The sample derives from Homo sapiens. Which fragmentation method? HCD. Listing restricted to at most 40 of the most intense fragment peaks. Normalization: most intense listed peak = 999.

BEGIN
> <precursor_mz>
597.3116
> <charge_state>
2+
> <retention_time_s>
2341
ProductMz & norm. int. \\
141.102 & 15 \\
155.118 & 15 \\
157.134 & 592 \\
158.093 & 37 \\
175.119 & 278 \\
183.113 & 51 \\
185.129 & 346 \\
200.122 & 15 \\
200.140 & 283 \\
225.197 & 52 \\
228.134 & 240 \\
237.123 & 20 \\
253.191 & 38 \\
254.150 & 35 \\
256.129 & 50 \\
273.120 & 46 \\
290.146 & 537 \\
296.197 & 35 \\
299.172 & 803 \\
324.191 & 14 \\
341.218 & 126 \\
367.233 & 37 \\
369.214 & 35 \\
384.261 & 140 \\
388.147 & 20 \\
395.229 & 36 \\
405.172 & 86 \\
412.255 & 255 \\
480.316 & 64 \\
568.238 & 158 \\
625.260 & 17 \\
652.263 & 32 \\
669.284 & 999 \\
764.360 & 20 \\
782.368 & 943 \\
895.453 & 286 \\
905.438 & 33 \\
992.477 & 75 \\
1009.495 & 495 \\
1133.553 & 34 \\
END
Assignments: 175.12 y1 +R | 290.15 y2 +D | 405.17 y3 +D | 568.24 y4 +Y | 669.28 y5 +T | 782.37 y6 +I | 895.45 y7 +L | 1009.50 y8 +N | 185.13 b2 +AI | 299.17 b3 +N | 412.26 b4 +L | 158.09 y1-NH3 | 273.12 y2-NH3 | 388.15 y3-NH3 | 652.26 y5-NH3 | 764.36 y6-H2O | 992.48 y8-NH3 | 395.23 b4-NH3 | 157.13 a2 | 384.26 a4 | 200.14 int(IN-CO) | 228.13 int(IN) | 341.22 int(INL)
Best hit: AINLITYDDR - confident
Chemical formula: C52H84N14O18
Mass error: -0.1 ppm
Share of listed intensity explained: 92%
Bonds covered: 8 of 9
Protein: Probable ATP-dependent RNA helicase DDX6 (DDX6, P26196)
Location: 434-443
Measured neutral mass: 1192.609 Da